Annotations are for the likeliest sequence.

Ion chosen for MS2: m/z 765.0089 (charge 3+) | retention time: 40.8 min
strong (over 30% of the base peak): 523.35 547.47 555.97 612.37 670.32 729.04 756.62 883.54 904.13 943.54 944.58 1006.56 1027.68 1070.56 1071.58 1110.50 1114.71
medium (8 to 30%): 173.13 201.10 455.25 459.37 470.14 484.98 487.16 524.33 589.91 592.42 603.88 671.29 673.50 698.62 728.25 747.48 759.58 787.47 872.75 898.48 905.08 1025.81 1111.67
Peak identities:
- y9, 1070.56
- y9 isotope, 1071.58
- y15++, 904.13
- y5, 670.32
- b10++, 555.97
- b11++, 612.37
- y4, 523.35
- b10, 1110.50
- y17++, 1025.81
- b5, 487.16
- y7, 898.48
- b5-NH3, 470.14
- y10++, 592.42
- b13++, 698.62
- y5 isotope, 671.29
Potential peptides:
#1 AGDNESM(+15.99)KFNIGDDLFTQM(+15.99)K - 0.90
Formula: C96H149N25O36S2; Calculated monoisotopic mass: 2292.0038 Da; Share of listed intensity explained: 45%; Backbone bonds with an ion: 7 of 19; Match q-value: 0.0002; Order not fixed by the main ion series: A1-D3, N4-E5, S6-N10, G12-D13, D14-L15, T17-K20

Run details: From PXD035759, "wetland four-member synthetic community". Recorded for this sample: organism: Ruminiclostridium cellulolyticum + Desulfovibrio vulgaris + Methanospirillum hungatei + Methanosaeta concilii; strain: H10 + Hildenborough + JF-1 + GP6; material: cells (quad-culture cell pellet); medium: modified VM medium with 10 g/L cellulose. The digest was prepared with trypsin. Recorded with HCD fragmentation (instrument: LTQ Orbitrap Elite). Fragments were measured at unit resolution, so match them within 0.5 m/z.